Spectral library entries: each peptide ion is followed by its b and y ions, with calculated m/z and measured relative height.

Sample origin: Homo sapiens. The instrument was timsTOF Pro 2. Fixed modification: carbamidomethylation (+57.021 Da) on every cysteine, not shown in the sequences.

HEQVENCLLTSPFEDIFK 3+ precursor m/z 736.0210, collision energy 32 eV
369.164 = 29 <b6++>
407.265 = 53 <y3>
448.232 = 53 <y7++>
449.180 = 60 <b7++>
491.748 = 42 <y8++>
494.236 = 39 <b4>
505.722 = 27 <b8++>
522.292 = 15 <y4>
562.264 = 35 <b9++>
612.788 = 30 <b10++>
623.278 = 32 <b5>
651.335 = 16 <y5>
737.321 = 15 <b6>
798.403 = 30 <y6>
895.456 = 100 <y7>
897.352 = 60 <b7>
982.488 = 19 <y8>
1010.436 = 44 <b8>
1083.536 = 54 <y9>
1123.520 = 29 <b9>
1196.620 = 20 <y10>
1224.568 = 20 <b10>

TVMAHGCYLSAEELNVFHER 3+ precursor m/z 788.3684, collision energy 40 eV
201.123 = 11 <b2>
294.648 = 12 <y4++>
304.162 = 14 <y2>
332.164 = 15 <b3>
344.182 = 9 <y5++>
379.160 = 5 <b7++>
401.204 = 12 <y6++>
403.201 = 10 <b4>
441.220 = 28 <y3>
457.746 = 15 <y7++>
460.691 = 13 <b8++>
517.233 = 13 <b9++>
522.267 = 11 <y8++>
540.260 = 12 <b5>
560.749 = 18 <b10++>
586.788 = 9 <y9++>
588.289 = 72 <y4>
596.268 = 9 <b11++>
597.281 = 24 <b6>
622.307 = 8 <y10++>
660.789 = 18 <b12++>
665.823 = 9 <y11++>
687.357 = 50 <y5>
722.365 = 6 <y12++>
725.310 = 14 <b13++>
757.312 = 34 <b7>
801.400 = 100 <y6>
803.897 = 6 <y13++>
838.874 = 6 <b15++>
883.912 = 4 <y14++>
888.408 = 11 <b16++>
912.423 = 8 <y15++>
914.484 = 57 <y7>
920.375 = 46 <b8>
980.952 = 17 <y16++>
1016.471 = 20 <y17++>
1030.472 = 16 <b18++>
1033.459 = 20 <b9>
1043.527 = 31 <y8>
1081.991 = 7 <y18++>
1094.993 = 8 <b19++>
1120.491 = 13 <b10>
1131.525 = 8 <y19++>
1172.569 = 19 <y9>
1191.529 = 9 <b11>
1243.607 = 14 <y10>
1320.571 = 10 <b12>
1330.639 = 8 <y11>
1443.723 = 2 <y12>
1449.614 = 8 <b13>
1562.698 = 6 <b14>
1676.741 = 5 <b15>

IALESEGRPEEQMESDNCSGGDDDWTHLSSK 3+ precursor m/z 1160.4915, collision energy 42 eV
185.128 = 46 <b2>
321.177 = 40 <y3>
427.255 = 64 <b4>
434.261 = 100 <y4>
571.320 = 27 <y5>
630.778 = 40 <y11++>
670.328 = 10 <b12++>
672.367 = 31 <y6>
700.351 = 53 <b7>
702.805 = 68 <y13++>
782.820 = 74 <y14++>
800.370 = 35 <b14++>
839.842 = 35 <y15++>
843.886 = 29 <b15++>
856.452 = 72 <b8>
858.447 = 27 <y7>
940.871 = 43 <y17++>
973.474 = 55 <y8>
1005.393 = 21 <y18++>
1070.913 = 42 <y19++>
1088.501 = 27 <y9>
1203.528 = 23 <y10>
1211.590 = 9 <b11>
1254.000 = 5 <b23++>
1260.549 = 21 <y11>
1312.511 = 17 <y23++>
1339.649 = 25 <b12>
1390.562 = 24 <y24++>
1483.594 = 17 <y26++>
1599.732 = 44 <b14>
1683.692 = 20 <y30++>

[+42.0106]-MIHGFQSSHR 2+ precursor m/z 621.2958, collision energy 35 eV
424.201 = 48 <b3>
481.223 = 15 <b4>
486.242 = 61 <y4>
614.300 = 58 <y5>
628.291 = 78 <b5>
761.369 = 25 <y6>
818.390 = 100 <y7>
955.449 = 97 <y8>
1068.533 = 27 <y9>

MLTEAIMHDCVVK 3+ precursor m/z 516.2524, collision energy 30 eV
536.768 = 74 <y9++>
601.289 = 33 <y10++>
620.307 = 22 <y5>
651.813 = 77 <y11++>
659.343 = 35 <b6>
757.366 = 34 <y6>
888.407 = 100 <y7>
1001.491 = 41 <y8>
1072.528 = 60 <y9>

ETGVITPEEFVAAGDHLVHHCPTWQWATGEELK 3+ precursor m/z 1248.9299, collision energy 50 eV
387.187 = 26 <b4>
500.271 = 39 <b5>
601.319 = 47 <b6>
676.351 = 19 <y6>
1249.592 = 100 <b23++>
1272.098 = 55 <y22++>

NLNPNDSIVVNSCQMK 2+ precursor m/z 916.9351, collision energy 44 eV
228.134 = 100 <b2>
342.177 = 93 <b3>
566.242 = 31 <y4>
653.275 = 45 <y5>
668.300 = 29 <b6>
755.332 = 92 <b7>
767.317 = 69 <y6>
866.386 = 54 <y7>
868.416 = 59 <b8>
965.454 = 91 <y8>
967.484 = 50 <b9>
1066.553 = 59 <b10>
1078.538 = 40 <y9>
1267.628 = 59 <b12>
1280.597 = 66 <y11>
1491.693 = 83 <y13>
1605.736 = 69 <y14>

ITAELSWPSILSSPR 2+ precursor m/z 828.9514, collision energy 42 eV
415.219 = 57 <b4>
559.320 = 100 <y5>
615.335 = 90 <b6>
759.436 = 87 <y7>
856.489 = 83 <y8>
898.467 = 94 <b8>
1129.600 = 87 <y10>
1298.699 = 76 <b12>
1371.727 = 13 <y12>

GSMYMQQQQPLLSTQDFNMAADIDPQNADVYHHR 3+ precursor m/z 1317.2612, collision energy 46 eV
439.165 = 55 <b4>
449.237 = 26 <y3>
570.205 = 38 <b5>
612.300 = 51 <y4>
618.797 = 100 <y10++>
676.311 = 79 <y11++>
711.369 = 27 <y5>
732.853 = 72 <y12++>
790.366 = 65 <y13++>
826.322 = 90 <b7>
861.403 = 81 <y15++>
897.433 = 32 <y7>
926.923 = 64 <y16++>
954.381 = 35 <b8>
1057.479 = 47 <y18++>
1082.439 = 34 <b9>
1229.546 = 62 <y21++>
1236.587 = 37 <y10>
1329.604 = 14 <y23++>
1498.701 = 24 <y26++>